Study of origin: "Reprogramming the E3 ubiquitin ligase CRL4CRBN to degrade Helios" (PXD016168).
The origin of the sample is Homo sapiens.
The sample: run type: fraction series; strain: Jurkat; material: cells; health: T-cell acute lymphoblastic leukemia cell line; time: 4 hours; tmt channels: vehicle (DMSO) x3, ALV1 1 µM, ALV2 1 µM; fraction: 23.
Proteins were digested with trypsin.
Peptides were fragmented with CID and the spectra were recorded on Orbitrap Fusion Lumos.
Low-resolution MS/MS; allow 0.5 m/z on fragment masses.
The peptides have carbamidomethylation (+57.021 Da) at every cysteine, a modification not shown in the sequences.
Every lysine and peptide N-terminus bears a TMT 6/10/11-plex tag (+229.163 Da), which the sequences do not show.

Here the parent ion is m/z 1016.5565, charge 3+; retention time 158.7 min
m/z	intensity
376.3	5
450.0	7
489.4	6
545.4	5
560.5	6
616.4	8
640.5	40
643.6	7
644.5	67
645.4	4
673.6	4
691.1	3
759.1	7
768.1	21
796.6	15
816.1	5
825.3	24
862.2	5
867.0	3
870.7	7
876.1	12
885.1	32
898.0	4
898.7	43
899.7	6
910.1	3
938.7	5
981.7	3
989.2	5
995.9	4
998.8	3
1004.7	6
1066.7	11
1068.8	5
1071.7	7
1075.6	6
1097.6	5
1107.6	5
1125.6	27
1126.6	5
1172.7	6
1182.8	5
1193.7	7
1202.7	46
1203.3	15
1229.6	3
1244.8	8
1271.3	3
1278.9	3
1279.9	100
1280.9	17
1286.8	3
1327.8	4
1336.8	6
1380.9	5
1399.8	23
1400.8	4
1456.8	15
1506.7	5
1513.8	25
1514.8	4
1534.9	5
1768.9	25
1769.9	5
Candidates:
1) GSGGGVPGGSETGGLGGPGTPGGGLPQLALK - almost certain
Chemical formula: C126[13C]8H221N35[15N]2O43; Explained intensity: 87%; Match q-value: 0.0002; Precursor neutral mass: 3046.648 Da; Residues whose order the peaks leave open: G1-G5, P7-E11, P18-G19, G24-L25, P26-Q27
Annotation: 376.3 (y1), 450.0 (y6²⁺), 489.4 (y2), 545.4 (b5), 560.5 (y3), 616.4 (a6), 640.5 (y11²⁺), 644.5 (b6), 645.4 (b6+i), 673.6 (y4), 691.1 (y12²⁺), 768.1 (y14²⁺), 796.6 (y15²⁺), 816.1 (y16-H2O²⁺), 825.3 (y16²⁺), 876.1 (b20-H2O²⁺), 885.1 (b20²⁺), 898.7 (y6), 899.7 (y6+i), 910.1 (y18²⁺), 938.7 (y19²⁺), 981.7 (b23-H2O²⁺), 989.2 (y20²⁺), 1066.7 (b25-H2O²⁺), 1068.8 (y8), 1071.7 (b11), 1075.6 (b25²⁺), 1125.6 (y23²⁺ or y9), 1172.7 (b12), 1182.8 (y10), 1193.7 (y25-H2O²⁺), 1202.7 (y25²⁺), 1229.6 (b13), 1244.8 (b28²⁺), 1271.3 (b29-H2O²⁺), 1279.9 (y11), 1286.8 (b14), 1327.8 (b30-H2O²⁺), 1336.8 (b30²⁺), 1380.9 (y12), 1399.8 (b15), 1400.8 (b15+i), 1456.8 (b16), 1513.8 (b17), 1514.8 (b17+i), 1534.9 (y14), 1768.9 (b20), 1769.9 (b20+i)